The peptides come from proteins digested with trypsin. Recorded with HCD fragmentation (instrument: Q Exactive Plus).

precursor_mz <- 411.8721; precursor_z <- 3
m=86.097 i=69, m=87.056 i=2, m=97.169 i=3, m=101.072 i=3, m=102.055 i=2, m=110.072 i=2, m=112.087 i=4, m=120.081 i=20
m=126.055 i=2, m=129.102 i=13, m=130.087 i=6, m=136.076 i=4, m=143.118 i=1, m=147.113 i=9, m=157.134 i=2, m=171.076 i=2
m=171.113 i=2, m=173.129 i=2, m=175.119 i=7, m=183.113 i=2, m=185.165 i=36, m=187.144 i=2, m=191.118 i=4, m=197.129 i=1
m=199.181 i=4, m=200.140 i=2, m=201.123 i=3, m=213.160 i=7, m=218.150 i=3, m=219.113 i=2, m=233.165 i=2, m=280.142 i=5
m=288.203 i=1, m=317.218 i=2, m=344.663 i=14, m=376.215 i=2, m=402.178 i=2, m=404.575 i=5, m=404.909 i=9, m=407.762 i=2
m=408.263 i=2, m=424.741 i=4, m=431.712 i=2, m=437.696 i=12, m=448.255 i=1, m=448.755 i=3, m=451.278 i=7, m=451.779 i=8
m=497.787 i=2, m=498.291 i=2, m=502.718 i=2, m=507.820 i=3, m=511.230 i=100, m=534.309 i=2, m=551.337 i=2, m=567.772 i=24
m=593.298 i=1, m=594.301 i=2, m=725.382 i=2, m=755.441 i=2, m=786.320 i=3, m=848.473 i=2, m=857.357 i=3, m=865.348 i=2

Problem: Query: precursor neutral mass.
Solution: 1232.594 Da [(m/z − 1.00728) × 3].

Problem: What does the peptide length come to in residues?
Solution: Residue count: 9.

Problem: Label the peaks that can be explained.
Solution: y1 +R = 175.119, y3^2 +C(nem)R = 280.142, y4^2 +E = 344.663, y5^2 +D = 402.178, y6^2 +A = 437.696, y7^2 +F = 511.230, y8^2 +I = 567.772, b2 +VI = 213.160, y5-NH3 = 786.320, y6-NH3 = 857.357, y7-NH3^2 = 502.718, a2 = 185.165, internal-FA-CO = 191.118, internal-FA = 219.113, L/I immonium = 86.097, E immonium = 102.055, R-NH3 immonium = 112.087, F immonium = 120.081

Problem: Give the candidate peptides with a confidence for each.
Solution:
1) VIFADEC(nem)RR - 99%